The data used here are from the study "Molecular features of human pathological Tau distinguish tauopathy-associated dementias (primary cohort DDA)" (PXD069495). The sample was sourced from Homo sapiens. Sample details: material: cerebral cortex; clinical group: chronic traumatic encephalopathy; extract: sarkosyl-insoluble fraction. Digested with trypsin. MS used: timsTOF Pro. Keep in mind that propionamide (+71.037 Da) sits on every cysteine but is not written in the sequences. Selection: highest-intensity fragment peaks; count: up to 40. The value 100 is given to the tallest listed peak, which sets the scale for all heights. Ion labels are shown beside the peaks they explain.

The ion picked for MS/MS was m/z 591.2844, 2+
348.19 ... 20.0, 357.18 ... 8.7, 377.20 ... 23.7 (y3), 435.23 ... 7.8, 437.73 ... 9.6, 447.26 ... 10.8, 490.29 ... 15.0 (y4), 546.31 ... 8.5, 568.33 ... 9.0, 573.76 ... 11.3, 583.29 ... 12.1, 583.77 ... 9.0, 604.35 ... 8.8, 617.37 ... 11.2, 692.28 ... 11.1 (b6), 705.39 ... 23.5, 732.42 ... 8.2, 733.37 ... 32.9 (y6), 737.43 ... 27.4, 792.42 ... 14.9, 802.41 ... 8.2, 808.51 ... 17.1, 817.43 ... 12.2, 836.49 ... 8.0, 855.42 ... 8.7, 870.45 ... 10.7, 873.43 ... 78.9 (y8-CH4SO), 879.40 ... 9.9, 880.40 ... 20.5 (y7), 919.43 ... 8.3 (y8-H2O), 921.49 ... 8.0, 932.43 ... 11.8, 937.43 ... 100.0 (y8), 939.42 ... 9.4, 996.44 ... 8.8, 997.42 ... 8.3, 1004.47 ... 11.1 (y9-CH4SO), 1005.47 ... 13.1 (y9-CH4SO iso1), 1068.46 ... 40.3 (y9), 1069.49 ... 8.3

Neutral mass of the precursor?
The neutral mass is 1180.554 Da, from (m/z − 1.00728) × 2.

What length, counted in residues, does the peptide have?
Length: 10 residues.

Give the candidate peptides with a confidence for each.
{"LMGM[Oxidation]NEITEK": "99%"}